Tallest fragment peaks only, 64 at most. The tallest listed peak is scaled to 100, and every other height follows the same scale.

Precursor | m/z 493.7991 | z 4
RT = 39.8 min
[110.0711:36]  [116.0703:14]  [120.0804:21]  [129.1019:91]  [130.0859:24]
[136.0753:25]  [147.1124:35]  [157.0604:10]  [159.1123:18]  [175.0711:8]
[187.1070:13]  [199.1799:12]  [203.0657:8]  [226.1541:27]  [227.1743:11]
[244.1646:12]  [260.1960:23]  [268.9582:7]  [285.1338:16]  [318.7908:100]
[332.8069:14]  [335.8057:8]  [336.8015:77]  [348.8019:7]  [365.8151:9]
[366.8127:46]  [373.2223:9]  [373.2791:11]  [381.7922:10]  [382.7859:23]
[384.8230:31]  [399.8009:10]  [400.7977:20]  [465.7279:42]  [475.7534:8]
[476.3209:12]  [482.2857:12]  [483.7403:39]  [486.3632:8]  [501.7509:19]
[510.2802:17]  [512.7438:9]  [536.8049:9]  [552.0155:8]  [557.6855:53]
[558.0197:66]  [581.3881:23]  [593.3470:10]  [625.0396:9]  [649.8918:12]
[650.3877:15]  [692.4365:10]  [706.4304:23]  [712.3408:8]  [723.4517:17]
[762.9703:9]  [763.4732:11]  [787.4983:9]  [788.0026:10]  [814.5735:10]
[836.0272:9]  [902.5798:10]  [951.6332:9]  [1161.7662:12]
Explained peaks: 110.0711 is imm H; 120.0804 is imm F; 129.1019 is y1-H2O; 130.0859 is y1-NH3; 147.1124 is y1; 159.1123 is a2; 187.1070 is b2; 260.1960 is y2; 373.2223 is PKF internal; 373.2791 is y3; 476.3209 is y8 2+; 486.3632 is y4; 510.2802 is PKFH internal; 557.6855 is y14 3+; 558.0197 is y14 3+ iso1; 581.3881 is y10 2+; 625.0396 is y16 3+; 723.4517 is y12 2+; 787.4983 is y13 2+; 788.0026 is y13 2+ iso1; 814.5735 is y7; 836.0272 is y14 2+; 951.6332 is y8; 1161.7662 is y10
Call: VSDPKFHPLHSKIIIIK [99%]
PTMs: none
Chemical formula: C94H154N24O22
Mass error: +0.2 ppm
Explained intensity: 42%
Cleavages seen: 12 of 16
Residues whose order the peaks leave open: F6-H7, P8-L9, S11-I13

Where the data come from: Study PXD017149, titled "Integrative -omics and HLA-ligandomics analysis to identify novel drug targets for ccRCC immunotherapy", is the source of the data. organism=Homo sapiens. HLA class I (W6/32) and class II (Tü39, L243) peptide complexes immunoaffinity purified from tissue; peptides analysed by reversed-phase nanoLC-MS/MS on LTQ Orbitrap, five technical replicates per sample; Proteome Discoverer search, unspecific cleavage, 5% FDR. Peptides analyzed as is, no protease digest. Acquired on LTQ Orbitrap with HCD.